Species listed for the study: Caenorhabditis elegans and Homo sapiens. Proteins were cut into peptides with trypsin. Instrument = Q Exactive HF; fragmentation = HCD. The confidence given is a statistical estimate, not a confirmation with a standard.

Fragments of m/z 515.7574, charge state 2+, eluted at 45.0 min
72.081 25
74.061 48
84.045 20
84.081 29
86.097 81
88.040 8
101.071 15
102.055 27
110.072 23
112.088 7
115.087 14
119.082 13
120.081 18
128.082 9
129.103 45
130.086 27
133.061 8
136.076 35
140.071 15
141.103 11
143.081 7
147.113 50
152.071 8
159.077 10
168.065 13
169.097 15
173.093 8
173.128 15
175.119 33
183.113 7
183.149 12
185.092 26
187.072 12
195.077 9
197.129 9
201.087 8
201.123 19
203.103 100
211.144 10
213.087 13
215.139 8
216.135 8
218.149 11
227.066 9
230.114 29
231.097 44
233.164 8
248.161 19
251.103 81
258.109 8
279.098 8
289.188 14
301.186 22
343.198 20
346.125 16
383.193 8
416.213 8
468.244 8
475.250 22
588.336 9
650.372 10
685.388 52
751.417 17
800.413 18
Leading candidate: TEDPLGEAAK
Assignment confidence: secure
Modified residues: none
Chemical formula: C43H71N11O18
Precursor error: +2.3 ppm
Share of listed intensity explained: 59%
Bonds covered: 7 of 9
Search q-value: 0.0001
Protein match: N-alpha-acetyltransferase 16, NatA auxiliary subunit (hpo-29, Q8WTL6)
Measured neutral mass: 1029.500 Da
Fragment assignments:
  74.06 a1
  84.05 immonium E-H2O
  84.08 immonium K-NH3
  86.10 immonium L/I
  88.04 immonium D
  102.06 immonium E
  115.09 int(AA-CO)
  129.10 y1-H2O
  130.09 y1-NH3
  143.08 int(AA)
  147.11 y1
  159.08 int(GE-CO)
  173.09 int(EA-CO)
  183.15 int(PL-CO)
  187.07 int(GE)
  201.09 int(EA)
  201.12 y2-NH3
  203.10 a2
  211.14 int(PL)
  213.09 b2-H2O
  218.15 y2
  231.10 b2
  258.11 int(GEA)
  289.19 y3
  343.20 y7^2+
  346.13 b3
  383.19 int(DPLG)
  468.24 int(PLGEA)
  475.25 y5
  588.34 y6
  685.39 y7
  800.41 y8